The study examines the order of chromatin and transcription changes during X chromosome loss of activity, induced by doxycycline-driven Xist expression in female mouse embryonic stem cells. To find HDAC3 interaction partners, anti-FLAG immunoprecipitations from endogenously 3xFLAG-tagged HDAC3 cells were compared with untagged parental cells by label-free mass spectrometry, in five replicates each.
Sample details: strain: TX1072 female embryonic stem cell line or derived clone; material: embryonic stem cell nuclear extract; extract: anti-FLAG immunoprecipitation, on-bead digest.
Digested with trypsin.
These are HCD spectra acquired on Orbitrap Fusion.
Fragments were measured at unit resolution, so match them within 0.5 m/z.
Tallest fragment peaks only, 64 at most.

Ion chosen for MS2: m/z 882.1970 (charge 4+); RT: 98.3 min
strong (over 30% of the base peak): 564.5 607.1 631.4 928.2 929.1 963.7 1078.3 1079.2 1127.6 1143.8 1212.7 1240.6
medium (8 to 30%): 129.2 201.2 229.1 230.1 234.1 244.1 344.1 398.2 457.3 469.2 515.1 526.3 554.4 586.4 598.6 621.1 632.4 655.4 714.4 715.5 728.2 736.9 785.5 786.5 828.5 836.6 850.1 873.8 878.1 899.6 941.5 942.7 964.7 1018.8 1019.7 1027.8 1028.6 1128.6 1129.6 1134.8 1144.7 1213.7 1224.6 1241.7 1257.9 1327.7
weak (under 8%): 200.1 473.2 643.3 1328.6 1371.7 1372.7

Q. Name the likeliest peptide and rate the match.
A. IDDLEKNIADLMTQAGVEELDPENKIPTAQKS
Assignment confidence: very strong

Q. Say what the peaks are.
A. y2+ +KS at 234.1; y6+ at 631.4; y11+ at 1212.7; y11++ at 607.1; y12+ +D at 1327.7; y14++ +EL at 785.5; y15++ +E at 850.1; y16++ +V at 899.6; y17++ +G at 928.2; y18++ +A at 963.7; y19++ +Q at 1027.8; y20++ +T at 1078.3; y21++ +M at 1143.8; y23++ +DL at 1257.9; b2+ +ID at 229.1; b3+ +D at 344.1; b4+ +L at 457.3; b5+ +E at 586.4; b6+ +K at 714.4; b7+ +N at 828.5; b8+ +I at 941.5; b10+ +AD at 1127.6; b10++ at 564.5; b11+ +L at 1240.6; b11++ at 621.1; b12+ +M at 1371.7; b13++ +T at 736.9; b15++ +QA at 836.6; a2+ at 201.2; precursor-H2O++++ at 878.1; y6+ iso1 at 632.4; b6+ iso1 at 715.5; b10+ iso1 at 1128.6; y11+ iso1 at 1213.7; b11+ iso1 at 1241.7; y12+ iso1 at 1328.6; b12+ iso1 at 1372.7

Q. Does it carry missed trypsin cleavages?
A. 3 found, after K6, K25 and K31.

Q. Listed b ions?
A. b2, b3, b4, b5, b6, b7, b8, b10, b11, b12, b13 and b15.

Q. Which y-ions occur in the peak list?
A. y2, y6, y11, y12, y14, y15, y16, y17, y18, y19, y20, y21 and y23.